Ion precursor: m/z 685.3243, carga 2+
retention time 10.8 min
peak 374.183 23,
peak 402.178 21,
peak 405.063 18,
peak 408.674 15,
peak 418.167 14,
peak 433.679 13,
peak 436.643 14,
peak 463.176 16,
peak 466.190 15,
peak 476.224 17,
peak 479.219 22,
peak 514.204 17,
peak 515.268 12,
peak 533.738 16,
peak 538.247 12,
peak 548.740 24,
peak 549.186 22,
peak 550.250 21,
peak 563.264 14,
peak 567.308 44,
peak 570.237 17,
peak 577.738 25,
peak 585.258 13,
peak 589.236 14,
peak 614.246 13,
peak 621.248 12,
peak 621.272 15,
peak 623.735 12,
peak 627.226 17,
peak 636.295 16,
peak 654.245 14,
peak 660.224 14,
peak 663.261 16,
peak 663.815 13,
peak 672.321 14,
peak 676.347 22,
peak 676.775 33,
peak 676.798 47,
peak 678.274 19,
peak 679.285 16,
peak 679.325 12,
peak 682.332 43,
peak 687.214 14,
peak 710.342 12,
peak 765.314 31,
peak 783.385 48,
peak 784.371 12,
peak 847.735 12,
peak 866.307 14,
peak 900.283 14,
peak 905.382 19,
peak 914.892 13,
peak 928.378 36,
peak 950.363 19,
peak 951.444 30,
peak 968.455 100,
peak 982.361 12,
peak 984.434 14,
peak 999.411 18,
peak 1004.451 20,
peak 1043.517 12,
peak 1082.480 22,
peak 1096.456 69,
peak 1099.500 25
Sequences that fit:
1) VGNMGQTN(deam)YVASK	toss-up
Precursor neutral mass: 1368.634 Da
Peaks accounted for: 567.31: y5, 682.33: y6, 783.39: y7, 968.46: y9, 1099.50: y10, 550.25: y10++, 402.18: b4, 951.44: y9-NH3, 476.22: y9-NH3++, 1082.48: y10-NH3, 570.24: b6-NH3, 374.18: a4, 676.80: prec-NH3++

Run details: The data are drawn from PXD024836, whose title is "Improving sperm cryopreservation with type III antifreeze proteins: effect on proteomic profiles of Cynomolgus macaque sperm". Experimental condition: organism: Macaca fascicularis; material: sperm. The proteins underwent trypsin digestion. Measurements were performed with timsTOF Pro as the instrument.